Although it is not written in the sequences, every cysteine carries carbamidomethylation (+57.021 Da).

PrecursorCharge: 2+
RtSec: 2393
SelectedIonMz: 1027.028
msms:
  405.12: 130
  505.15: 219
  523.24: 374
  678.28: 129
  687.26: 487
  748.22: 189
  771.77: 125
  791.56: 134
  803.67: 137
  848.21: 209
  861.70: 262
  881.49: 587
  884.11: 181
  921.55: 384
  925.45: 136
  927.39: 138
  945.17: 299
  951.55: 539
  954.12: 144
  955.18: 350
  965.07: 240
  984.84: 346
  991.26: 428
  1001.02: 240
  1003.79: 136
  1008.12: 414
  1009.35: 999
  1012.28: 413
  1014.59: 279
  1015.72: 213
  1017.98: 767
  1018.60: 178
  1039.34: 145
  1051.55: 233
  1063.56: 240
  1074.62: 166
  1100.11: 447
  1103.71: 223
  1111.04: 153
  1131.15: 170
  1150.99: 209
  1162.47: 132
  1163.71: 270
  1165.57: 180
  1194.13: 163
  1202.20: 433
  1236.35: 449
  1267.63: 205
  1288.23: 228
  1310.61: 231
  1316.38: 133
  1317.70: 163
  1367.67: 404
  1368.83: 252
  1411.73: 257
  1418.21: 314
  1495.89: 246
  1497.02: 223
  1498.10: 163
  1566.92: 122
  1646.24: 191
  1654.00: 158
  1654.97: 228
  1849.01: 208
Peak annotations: 678.28 (y6) | 791.56 (y7 +L) | 951.55 (y8 +C) | 1163.71 (y10 +IV) | 1310.61 (y11 +F) | 1367.67 (y12 +G) | 1495.89 (y14 +GA) | 1566.92 (y15 +A) | 1654.00 (y16 +S) | 884.11 (y17^2 +I) | 1003.79 (b11) | 1017.98 (p-18^2) | 1368.83 (y12 iso1) | 1497.02 (y14 iso1)
Likeliest peptide: QASISAGAGFIVCLTGEIMK [firm, 99%]
Calculated monoisotopic mass: 2052.0384 Da | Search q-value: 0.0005 | Taxon: Eubacterium limosum | Observed mass: 2052.041 Da

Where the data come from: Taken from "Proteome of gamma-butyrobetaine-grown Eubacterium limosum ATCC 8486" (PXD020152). The sample under study is from Eubacterium limosum. Conditions of this sample: strain: ATCC 8486; genome: CP019962.1; material: cells; treatment: gamma-butyrobetaine as growth substrate; dose: 50 mM; medium: defined anaerobic low salt medium. Proteolysis was carried out with trypsin. Spectra from Orbitrap Fusion. Fragment m/z values are accurate only to about 0.5.